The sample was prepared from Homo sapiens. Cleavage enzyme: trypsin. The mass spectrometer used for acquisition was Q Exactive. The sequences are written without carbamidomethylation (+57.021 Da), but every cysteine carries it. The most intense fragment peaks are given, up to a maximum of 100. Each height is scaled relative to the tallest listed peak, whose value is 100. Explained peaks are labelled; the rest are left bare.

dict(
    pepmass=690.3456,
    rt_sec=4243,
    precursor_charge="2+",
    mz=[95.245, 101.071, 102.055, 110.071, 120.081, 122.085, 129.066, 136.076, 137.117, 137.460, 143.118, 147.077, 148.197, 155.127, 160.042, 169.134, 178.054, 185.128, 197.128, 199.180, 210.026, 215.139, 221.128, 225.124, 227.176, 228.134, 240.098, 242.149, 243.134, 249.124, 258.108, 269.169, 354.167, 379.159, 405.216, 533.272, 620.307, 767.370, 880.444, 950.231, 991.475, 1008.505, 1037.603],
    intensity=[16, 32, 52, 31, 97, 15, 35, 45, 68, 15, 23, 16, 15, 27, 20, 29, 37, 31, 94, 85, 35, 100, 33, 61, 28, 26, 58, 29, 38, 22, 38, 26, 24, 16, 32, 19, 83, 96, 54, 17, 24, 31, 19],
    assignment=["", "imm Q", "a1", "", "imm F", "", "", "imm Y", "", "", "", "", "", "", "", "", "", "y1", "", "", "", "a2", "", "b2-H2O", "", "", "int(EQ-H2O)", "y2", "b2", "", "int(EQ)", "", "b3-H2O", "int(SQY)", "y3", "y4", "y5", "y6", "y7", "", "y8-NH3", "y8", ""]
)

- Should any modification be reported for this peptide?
  Yes. Modification list: a heavy SILAC label on R11.

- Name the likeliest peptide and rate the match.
  ELEQLFSQYGR[Label:13C(6)15N(4)] (prob. 99%)

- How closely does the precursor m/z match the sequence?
  The deviation from the calculated m/z of 690.3451 is +0.7 ppm.

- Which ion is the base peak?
  mz=215.139; ion=a2; description=the first 2 residues (EL), charge 1+, minus CO

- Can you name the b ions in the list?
  b2.